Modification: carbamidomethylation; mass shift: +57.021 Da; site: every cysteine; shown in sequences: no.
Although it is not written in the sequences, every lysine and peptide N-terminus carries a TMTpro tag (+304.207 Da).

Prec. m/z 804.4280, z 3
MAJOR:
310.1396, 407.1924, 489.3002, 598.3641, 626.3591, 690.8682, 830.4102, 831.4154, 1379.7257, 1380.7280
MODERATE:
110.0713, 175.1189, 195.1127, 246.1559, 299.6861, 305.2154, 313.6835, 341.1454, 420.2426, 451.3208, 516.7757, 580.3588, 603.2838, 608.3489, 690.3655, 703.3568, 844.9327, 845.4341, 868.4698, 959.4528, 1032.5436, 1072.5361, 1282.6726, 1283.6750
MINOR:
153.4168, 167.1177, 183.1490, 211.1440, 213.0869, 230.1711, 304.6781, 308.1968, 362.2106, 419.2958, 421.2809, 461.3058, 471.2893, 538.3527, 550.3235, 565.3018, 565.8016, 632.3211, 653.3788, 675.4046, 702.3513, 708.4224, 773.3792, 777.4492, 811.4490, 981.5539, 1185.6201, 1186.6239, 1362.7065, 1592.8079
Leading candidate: PSHPPPDPPILEGAVGGNEAR
Estimated confidence: 99%
Could also be: none close
Modifications: only the fixed ones
Calculated monoisotopic mass: 2410.2566 Da
Intensity explained: 74%
Backbone bonds with an ion: 13 of 20
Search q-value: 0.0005
Protein's organism: Homo sapiens
Observed mass: 2410.262 Da
Stretches of unproven order: P1-S2, P5-D7, G13-A14, G16-E19
Peak labels: y14 13C at 1380.73, b3 at 626.36, y14 at 1379.73, y9-NH3^2 at 407.19, a3 at 598.36, internal PPD at 310.14, y9 at 830.41, b2 at 489.30, b3^2 at 313.68, Imm-H at 110.07, y11 at 1072.54, b3-H2O at 608.35, y14^2 at 690.37, y13 13C at 1283.68, y10 at 959.45, b7^2 at 516.78, y13 at 1282.67, y6 at 603.28, b7 at 1032.54, intact tag at 305.22, y2 at 246.16, y17^2 at 844.93, internal PP at 195.11, y1 at 175.12, y7 at 702.35, internal PI-CO at 183.15, internal PPI at 308.20, y12 13C at 1186.62, internal PP-CO at 167.12, b4^2 at 362.21, y14-NH3 at 1362.71, y12 at 1185.62, b2-H2O at 471.29, internal PPIL at 421.28, internal PD at 213.09, internal PPILE at 550.32, b3-H2O^2 at 304.68, a2 at 461.31, internal PI at 211.14, b8^2 13C at 565.80, b8^2 at 565.30

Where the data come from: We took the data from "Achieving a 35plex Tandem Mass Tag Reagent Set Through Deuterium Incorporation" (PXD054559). The origin of the sample is Homo sapiens. Enzyme: trypsin. Which fragmentation method? HCD.